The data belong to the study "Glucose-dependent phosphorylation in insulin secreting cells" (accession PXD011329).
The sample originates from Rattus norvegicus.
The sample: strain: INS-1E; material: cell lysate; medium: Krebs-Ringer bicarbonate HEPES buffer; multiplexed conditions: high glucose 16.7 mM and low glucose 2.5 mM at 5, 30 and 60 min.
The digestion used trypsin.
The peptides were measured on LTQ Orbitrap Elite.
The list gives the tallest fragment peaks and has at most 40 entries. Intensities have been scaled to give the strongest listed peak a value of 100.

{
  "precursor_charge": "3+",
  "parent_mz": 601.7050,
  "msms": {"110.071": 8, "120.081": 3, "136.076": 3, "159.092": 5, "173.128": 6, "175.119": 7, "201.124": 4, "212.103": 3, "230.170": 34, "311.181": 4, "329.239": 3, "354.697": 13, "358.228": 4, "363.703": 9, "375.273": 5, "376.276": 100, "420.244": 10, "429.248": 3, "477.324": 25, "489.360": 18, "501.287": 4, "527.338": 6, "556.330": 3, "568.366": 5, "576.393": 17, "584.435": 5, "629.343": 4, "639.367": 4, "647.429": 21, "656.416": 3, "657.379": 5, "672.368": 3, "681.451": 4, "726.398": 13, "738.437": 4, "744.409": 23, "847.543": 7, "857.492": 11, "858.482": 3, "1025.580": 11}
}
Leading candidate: [TMT6plex]-GAPTTSLVSIAVTK[TMT6plex]
Estimated confidence: firm, 99%
Next best: -
Chemical formula: C75[13C]8H145N17[15N]2O24
Calculated monoisotopic mass: 1802.0919 Da
Mass error: +0.7 ppm
Intensity explained: 68%
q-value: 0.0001
Protein: Alpha-aminoadipic semialdehyde dehydrogenase (Aldh7a1, Q64057)
Assigned peaks: y1 (376.28); tag ion (230.17); y2 (477.32); b6 (744.41); y4 (647.43); y3 (576.39); b6-H2O (726.40); b9-H2O (1025.58); b7 (857.49); y6 (847.54); int. SL-CO (173.13); b5 (657.38); b2 (358.23); b5-H2O (639.37); int. SL (201.12); b4 (556.33)